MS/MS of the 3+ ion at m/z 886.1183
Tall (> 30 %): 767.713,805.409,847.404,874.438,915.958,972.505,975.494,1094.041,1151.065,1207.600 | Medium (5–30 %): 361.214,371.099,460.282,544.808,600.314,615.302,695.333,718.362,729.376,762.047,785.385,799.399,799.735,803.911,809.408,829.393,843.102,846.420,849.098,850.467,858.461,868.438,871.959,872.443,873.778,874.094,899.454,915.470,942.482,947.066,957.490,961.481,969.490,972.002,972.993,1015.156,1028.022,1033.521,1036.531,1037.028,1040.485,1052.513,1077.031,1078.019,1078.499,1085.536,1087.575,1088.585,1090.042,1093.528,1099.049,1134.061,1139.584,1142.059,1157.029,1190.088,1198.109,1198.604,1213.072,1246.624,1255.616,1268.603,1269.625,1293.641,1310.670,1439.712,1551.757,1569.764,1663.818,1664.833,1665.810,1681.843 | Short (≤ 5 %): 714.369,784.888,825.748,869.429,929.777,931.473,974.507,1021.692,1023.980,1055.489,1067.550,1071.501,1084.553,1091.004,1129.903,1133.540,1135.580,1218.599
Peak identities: 361.214 (y3 +VDK), 460.282 (y4 +V), 718.362 (y6 +Q(+0.98)E), 847.404 (y7 +E), 975.494 (y8 +K), 1088.585 (y9 +I), 803.911 (y13(2+)), 872.443 (y14(2+) +H), 915.958 (y15(2+) +S), 972.505 (y16(2+) +L), 1037.028 (y17(2+) +E), 1094.041 (y18(2+) +N), 1151.065 (y19(2+) +N), 767.713 (y19(3+)), 1207.600 (y20(2+) +I), 805.409 (y20(3+)), 843.102 (y21(3+) +L), 1310.670 (b11), 1439.712 (b12 +E), 784.888 (b13(2+) +E), 1681.843 (b14 +I), 1099.049 (b18(2+)), 1198.109 (b20(2+) +VV), 1255.616 (b21(2+) +D), 829.393 (y7-H2O), 957.490 (y8-H2O), 600.314 (y10-H2O(2+)), 1028.022 (y17-H2O(2+)), 1085.536 (y18-NH3(2+)), 1142.059 (y19-H2O(2+)), 1198.604 (y20-H2O(2+)), 695.333 (b6-H2O), 809.408 (b7-NH3), 1293.641 (b11-NH3), 1551.757 (b13-NH3), 1663.818 (b14-H2O), 1664.833 (b14-NH3), 961.481 (b16-NH3(2+)), 1090.042 (b18-H2O(2+)), 1139.584 (b19-H2O(2+)), 1246.624 (b21-H2O(2+)), 785.385 (b13(2+)+i)
ID: ELINNELSHFLEEIKEQ(+0.98)EVVDK (high)
Elemental formula: C117H186N28O42 | Monoisotopic mass: 2655.3279 Da | Error: +1.9 ppm | Cleavages seen: 19 of 21 | Measured neutral mass: 2655.333 Da | Residues whose order the peaks leave open: F10-L11, Q17-E18

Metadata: The biological material was derived from Homo sapiens. Recorded for this sample: material: cerebral cortex; time: adult. The digest was prepared with trypsin. Fragment spectra were generated by CID and measured on LTQ Orbitrap Velos.